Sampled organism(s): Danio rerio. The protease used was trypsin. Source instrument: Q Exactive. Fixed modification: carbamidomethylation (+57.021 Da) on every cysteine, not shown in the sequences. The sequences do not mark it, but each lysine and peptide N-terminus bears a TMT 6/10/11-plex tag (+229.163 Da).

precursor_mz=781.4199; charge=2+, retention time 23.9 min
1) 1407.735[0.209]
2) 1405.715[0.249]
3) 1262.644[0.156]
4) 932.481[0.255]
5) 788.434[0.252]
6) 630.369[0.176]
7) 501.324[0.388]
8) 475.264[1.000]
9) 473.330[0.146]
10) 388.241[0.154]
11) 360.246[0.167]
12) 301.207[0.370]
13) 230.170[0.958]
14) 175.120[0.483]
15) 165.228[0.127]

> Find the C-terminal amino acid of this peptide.
Arginine (R).

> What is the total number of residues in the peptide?
Number of residues: 13.

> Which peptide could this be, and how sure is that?
ASLEGTLADTQAR, secure, 99%

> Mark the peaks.
y1 = 175.120 | tag ion = 230.170 | b1 = 301.207 | a2 = 360.246 | b2 = 388.241 | a3 = 473.330 | y4 = 475.264 | b3 = 501.324 | b4 = 630.369 | b6 = 788.434 | y9 = 932.481

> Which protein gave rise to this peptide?
Keratin 91 (krt91, Q6DHB6), residues 341 to 353; number of other genes with the same peptide: 4.

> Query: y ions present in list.
y1, y4 and y9.

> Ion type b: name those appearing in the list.
b1, b2, b3, b4 and b6.

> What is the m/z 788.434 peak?
Ion: b6. m/z: 788.434. Corresponds to the first 6 residues (ASLEGT), charge 1+.